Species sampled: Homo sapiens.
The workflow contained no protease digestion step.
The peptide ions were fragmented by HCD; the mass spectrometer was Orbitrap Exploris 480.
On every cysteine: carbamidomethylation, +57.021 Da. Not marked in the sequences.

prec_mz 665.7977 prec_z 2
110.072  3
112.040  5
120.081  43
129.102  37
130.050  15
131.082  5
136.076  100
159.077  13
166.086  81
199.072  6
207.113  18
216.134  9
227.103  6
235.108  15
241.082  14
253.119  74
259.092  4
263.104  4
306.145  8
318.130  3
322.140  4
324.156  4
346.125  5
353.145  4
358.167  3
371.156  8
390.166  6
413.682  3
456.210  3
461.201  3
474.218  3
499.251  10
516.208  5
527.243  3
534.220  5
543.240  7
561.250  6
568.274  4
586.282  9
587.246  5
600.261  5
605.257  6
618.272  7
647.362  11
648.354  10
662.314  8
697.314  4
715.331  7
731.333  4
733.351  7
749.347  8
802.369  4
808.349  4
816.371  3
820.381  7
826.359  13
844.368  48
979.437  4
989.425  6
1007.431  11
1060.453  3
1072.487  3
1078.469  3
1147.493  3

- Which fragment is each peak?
  y(1) +F at 166.09; y(2) +S at 253.12; y(3) +A at 324.16; y(10) at 1072.49; b(1) +(+42.01)-S at 130.05; b(2) +E at 259.09; b(3) +S at 346.13; b(4) +K at 474.22; b(5) +S at 561.25; b(6) +G at 618.27; b(7) +P at 715.33; b(7)++ at 358.17; b(8) +E at 844.37; b(9) +Y at 1007.43; b(10) +A at 1078.47; y(2)-H2O at 235.11; y(3)-H2O at 306.15; b(2)-H2O at 241.08; b(4)-H2O at 456.21; b(5)-H2O at 543.24; b(6)-H2O at 600.26; b(7)-H2O at 697.31; b(8)-H2O at 826.36; b(8)-H2O++ at 413.68; b(9)-H2O at 989.43; b(10)-H2O at 1060.45; b(11)-H2O at 1147.49; a(3) at 318.13; a(8) at 816.37; a(9) at 979.44; internal AS-CO at 131.08; internal AS at 159.08; internal SK at 216.13; internal PE at 227.10; internal YAS at 322.14; internal SGPE at 371.16; internal PEY at 390.17; internal PEYA at 461.20; immonium F at 120.08; immonium Y at 136.08

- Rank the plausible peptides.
  (+42.01)-SESKSGPEYASF
Probability correct: 0.99

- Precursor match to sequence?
  The m/z calculates to 665.7935, so the error is +6.3 ppm.

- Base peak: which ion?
  m/z 136.076 represents immonium Y, namely the immonium ion of tyrosine.

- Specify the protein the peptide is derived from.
  V-type proton ATPase 16 kDa proteolipid subunit c (ATP6V0C, P27449), residues 2 to 13.